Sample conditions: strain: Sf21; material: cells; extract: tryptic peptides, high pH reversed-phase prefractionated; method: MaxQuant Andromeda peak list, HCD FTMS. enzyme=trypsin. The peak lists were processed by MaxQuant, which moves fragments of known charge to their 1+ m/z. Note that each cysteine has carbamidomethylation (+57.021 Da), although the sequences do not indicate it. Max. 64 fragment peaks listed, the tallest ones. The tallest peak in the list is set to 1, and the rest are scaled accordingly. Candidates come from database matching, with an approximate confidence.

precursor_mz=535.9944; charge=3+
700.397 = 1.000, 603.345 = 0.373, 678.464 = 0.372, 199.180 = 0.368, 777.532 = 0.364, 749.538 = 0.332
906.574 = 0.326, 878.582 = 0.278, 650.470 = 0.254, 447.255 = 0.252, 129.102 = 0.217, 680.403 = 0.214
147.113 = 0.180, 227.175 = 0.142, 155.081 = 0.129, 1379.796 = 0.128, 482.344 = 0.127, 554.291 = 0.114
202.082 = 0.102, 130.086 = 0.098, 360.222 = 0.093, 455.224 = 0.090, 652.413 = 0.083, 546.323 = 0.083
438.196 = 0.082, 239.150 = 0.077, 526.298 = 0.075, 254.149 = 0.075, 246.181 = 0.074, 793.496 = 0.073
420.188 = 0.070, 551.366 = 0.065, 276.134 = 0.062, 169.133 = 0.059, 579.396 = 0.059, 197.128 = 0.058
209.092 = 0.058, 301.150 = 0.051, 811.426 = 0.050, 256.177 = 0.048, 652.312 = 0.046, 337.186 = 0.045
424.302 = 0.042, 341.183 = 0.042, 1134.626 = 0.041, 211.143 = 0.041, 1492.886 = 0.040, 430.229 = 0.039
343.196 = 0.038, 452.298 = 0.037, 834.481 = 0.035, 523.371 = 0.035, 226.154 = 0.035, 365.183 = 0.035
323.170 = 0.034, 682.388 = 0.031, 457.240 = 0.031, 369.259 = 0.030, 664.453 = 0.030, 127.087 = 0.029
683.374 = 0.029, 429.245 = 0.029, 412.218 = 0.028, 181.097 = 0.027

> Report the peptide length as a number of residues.
The peptide is 15 residues long.

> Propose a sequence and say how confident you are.
* LLVRPVVEPGVSNVK | secure, 99%

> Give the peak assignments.
internal PG-CO at 127.087, y1-H2O at 129.102, y1-NH3 at 130.086, y1 at 147.113, internal PG at 155.081, internal PV-CO at 169.133, internal PV at 197.128, a2 at 199.180, internal SN at 202.082, b2 at 227.175, y2 at 246.181, internal PGV at 254.149, internal VR at 256.177, internal VSN at 301.150, internal PGVS at 341.183, y3-NH3 at 343.196, y3 at 360.222, internal LVR at 369.259, y4-H2O at 429.245, y4-NH3 at 430.229, y4 at 447.255, internal VRPV at 452.298, internal PGVSN at 455.224, b4 at 482.344, y5 at 546.323, internal PGVSNV at 554.291, b5 at 579.396, y6 at 603.345, a6 at 650.470, b6 at 678.464, y7-H2O at 682.388, y7-NH3 at 683.374, y7 at 700.397, a7 at 749.538, b7 at 777.532, y8-H2O at 811.426, a8 at 878.582, b8 at 906.574, y13 at 1379.796, y14 at 1492.886

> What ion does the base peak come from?
m/z 700.397, ion y7, the last 7 residues (PGVSNVK), charge 1+.

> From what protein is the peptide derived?
Glucosidase II subunit alpha (L8B8V1, Spodoptera frugiperda), residues 733 to 747 (not unique: other genes encoding it, 2).

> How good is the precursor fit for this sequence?
Theory gives m/z 535.9944; the error is then 0.0 ppm.

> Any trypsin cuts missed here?
None were missed.